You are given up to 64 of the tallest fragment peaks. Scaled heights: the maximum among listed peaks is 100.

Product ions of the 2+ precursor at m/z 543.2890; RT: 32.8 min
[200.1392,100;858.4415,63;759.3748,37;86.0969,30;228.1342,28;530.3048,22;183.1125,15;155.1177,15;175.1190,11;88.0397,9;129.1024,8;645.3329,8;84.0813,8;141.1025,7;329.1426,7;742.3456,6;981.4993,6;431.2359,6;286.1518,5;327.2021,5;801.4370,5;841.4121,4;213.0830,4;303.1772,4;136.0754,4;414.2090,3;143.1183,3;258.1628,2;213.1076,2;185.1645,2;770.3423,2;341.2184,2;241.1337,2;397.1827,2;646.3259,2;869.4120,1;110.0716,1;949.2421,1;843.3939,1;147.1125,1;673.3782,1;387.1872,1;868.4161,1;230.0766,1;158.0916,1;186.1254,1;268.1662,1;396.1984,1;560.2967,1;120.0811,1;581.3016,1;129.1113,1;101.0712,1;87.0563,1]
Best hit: NIVNDVQQR (prob. 99%)
Mods: none | Calculated monoisotopic mass: 1084.5625 Da | Precursor error: +0.9 ppm | Intensity explained: 76% | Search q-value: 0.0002 | Neutral mass: 1084.563 Da
Peak labels: 86.0969 -> imm L/I, 87.0563 -> a1, 88.0397 -> imm D, 101.0712 -> imm Q, 158.0916 -> y1-NH3, 175.1190 -> y1, 200.1392 -> a2, 228.1342 -> b2, 230.0766 -> internal ND, 286.1518 -> y2-NH3, 303.1772 -> y2, 327.2021 -> b3, 329.1426 -> internal VND, 414.2090 -> y3-NH3, 431.2359 -> y3, 530.3048 -> y4, 645.3329 -> y5, 742.3456 -> y6-NH3, 759.3748 -> y6, 841.4121 -> y7-NH3, 858.4415 -> y7

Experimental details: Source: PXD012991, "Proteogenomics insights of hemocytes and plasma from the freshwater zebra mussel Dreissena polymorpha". organism=Dreissena polymorpha. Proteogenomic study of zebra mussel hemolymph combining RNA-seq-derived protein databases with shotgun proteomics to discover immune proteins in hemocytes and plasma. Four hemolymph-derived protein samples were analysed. Digestion enzyme: trypsin. The mass spectrometer was Q Exactive.